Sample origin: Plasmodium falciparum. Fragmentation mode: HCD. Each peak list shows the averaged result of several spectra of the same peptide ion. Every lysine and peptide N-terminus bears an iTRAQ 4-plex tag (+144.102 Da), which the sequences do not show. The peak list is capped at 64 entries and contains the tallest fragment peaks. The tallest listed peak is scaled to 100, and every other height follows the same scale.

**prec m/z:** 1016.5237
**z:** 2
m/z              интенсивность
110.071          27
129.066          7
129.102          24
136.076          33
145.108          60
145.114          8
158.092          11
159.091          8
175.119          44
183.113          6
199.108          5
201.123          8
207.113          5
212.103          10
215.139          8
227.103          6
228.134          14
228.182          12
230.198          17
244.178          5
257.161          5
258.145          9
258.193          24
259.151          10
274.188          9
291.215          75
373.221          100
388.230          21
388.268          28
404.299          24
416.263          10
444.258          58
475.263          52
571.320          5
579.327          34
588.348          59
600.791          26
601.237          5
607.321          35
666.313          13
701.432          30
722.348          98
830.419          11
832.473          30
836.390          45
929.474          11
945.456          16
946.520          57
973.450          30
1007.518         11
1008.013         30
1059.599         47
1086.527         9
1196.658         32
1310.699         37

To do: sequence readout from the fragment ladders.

The precursor is at m/z 1016.5237, its charge is 2+, and its neutral mass is 2031.033 Da.

y ions in order from the C-terminus, measured from water plus a proton (19.018):
y1 175.119: +156.101 = R
y2 274.188: +99.069 = V
y3 388.230: +114.042 = N
y4 475.263: +87.033 = S
y5 588.348: +113.085 = L/I
y6 701.432: +113.084 = L/I
y7 832.473: +131.041 = M
y8 946.520: +114.047 = N
y9 1059.599: +113.079 = L/I
y10 1196.658: +137.059 = H
y11 1310.699: +114.041 = N
Interval from the last y ion to the full peptide (MH+): 721.34 = an unassigned stretch

Start at 1.007 (a proton) and follow the b series from the N-terminus:
b1 258.193: +257.186 = L/I with the terminal +144.10
b2 373.221: +115.028 = D
b3 444.258: +71.037 = A
b4 607.321: +163.063 = Y
b5 722.348: +115.027 = D
b6 836.390: +114.042 = N
b7 973.450: +137.060 = H
b8 1086.527: +113.077 = L/I

The peptide that matches is LDAYDNHLNMILSNVR, with a calculated mass of 2031.033 Da. The masses do not tell L from I, so that choice is not read from the ladders.

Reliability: high, 99%
Peak identities: [(373.221, "b2"), (722.348, "b5"), (145.108, "tag ion"), (588.348, "y5"), (444.258, "b3"), (946.520, "y8"), (475.263, "y4"), (1059.599, "y9"), (836.390, "b6"), (175.119, "y1"), (1310.699, "y11"), (607.321, "b4"), (579.327, "a4"), (136.076, "immonium Y"), (1196.658, "y10"), (832.473, "y7"), (973.450, "b7"), (701.432, "y6"), (1008.013, "precursor-NH3^2+"), (110.071, "immonium H"), (600.791, "b9^2+"), (258.193, "b1"), (388.230, "y3"), (230.198, "a1"), (945.456, "a7"), (228.134, "LN internal"), (666.313, "b10^2+"), (929.474, "b15^2+"), (1007.518, "precursor-H2O^2+"), (830.419, "y14^2+"), (158.092, "y1-NH3"), (416.263, "a3"), (274.188, "y2"), (1086.527, "b8"), (201.123, "LS internal"), (183.113, "LS-H2O internal"), (257.161, "y2-NH3"), (571.320, "y5-NH3")]